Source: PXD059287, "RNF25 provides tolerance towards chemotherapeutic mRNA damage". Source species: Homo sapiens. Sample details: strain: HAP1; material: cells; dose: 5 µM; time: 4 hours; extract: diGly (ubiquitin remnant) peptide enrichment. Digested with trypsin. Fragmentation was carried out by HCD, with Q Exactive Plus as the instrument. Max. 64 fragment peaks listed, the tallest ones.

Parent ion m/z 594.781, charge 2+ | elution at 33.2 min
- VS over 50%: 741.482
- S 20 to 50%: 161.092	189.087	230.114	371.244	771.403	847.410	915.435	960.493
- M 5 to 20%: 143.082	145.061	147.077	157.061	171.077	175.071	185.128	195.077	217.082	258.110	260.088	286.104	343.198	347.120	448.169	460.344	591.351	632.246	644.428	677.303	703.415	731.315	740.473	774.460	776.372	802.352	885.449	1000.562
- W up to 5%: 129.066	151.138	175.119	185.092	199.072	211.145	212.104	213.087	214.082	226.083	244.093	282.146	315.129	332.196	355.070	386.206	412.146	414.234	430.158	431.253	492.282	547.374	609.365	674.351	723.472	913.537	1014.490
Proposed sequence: SSENPNEVFR[+10.0083]
Estimated probability: 90%
Could also be: none found
Elemental formula: C43[13C]6H75N11[15N]4O19
Calculated mass: 1187.5446 Da
Intensity explained: 14%
Backbone bonds with an ion: 6 of 9
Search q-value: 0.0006
Organism: Homo sapiens
Precursor neutral mass: 1187.547 Da
Ions assigned: {"y1": 185.128, "y2": 332.196, "y5": 674.351, "y6": 771.403, "y6++": 386.206, "y7": 885.449, "y8": 1014.490, "b2": 175.071, "y3-NH3": 414.234, "b2-H2O": 157.061, "b3-H2O": 286.104, "a2": 147.077}